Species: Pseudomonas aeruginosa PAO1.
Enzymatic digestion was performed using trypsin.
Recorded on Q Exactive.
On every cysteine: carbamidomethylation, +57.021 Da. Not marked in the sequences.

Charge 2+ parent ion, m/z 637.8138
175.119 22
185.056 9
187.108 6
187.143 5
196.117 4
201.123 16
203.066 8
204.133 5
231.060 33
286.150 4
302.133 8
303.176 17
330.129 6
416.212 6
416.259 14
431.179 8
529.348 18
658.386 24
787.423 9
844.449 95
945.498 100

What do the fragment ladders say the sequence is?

The precursor at m/z 637.8138 with charge 2+ has a neutral mass of 1273.613 Da.

Reading the y ions from the C-terminus, with water plus a proton (19.018) as the start:
y1 175.119: +156.101 = R
y2 303.176: +128.057 = Q
y3 416.259: +113.083 = L/I
y4 529.348: +113.089 = L/I
y5 658.386: +129.038 = E
y6 787.423: +129.037 = E
y7 844.449: +57.026 = G
y8 945.498: +101.049 = T
Step from the final y ion to the whole peptide (MH+): 329.12 = a gap (residues unknown)

b-ion series, N-terminus onward, starting at 1.007 (a proton):
b2 231.060: +230.053 = possibly D + D
b3 330.129: +99.069 = V
b4 431.179: +101.050 = T

From these steps alone: [gap 230.053]VTGEELLQR. L stands for leucine or isoleucine, which have the same mass.

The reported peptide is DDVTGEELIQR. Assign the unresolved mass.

230.053 = DD (calculated 230.054)
Peptide mass: 1273.615 Da (calculated).

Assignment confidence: 99%
Peak assignments: {"175.12": "y1", "201.12": "int. VT", "203.07": "a2", "231.06": "b2", "286.15": "y2-17", "302.13": "a3", "303.18": "y2", "330.13": "b3", "416.26": "y3", "431.18": "b4", "529.35": "y4", "658.39": "y5", "787.42": "y6", "844.45": "y7", "945.50": "y8"}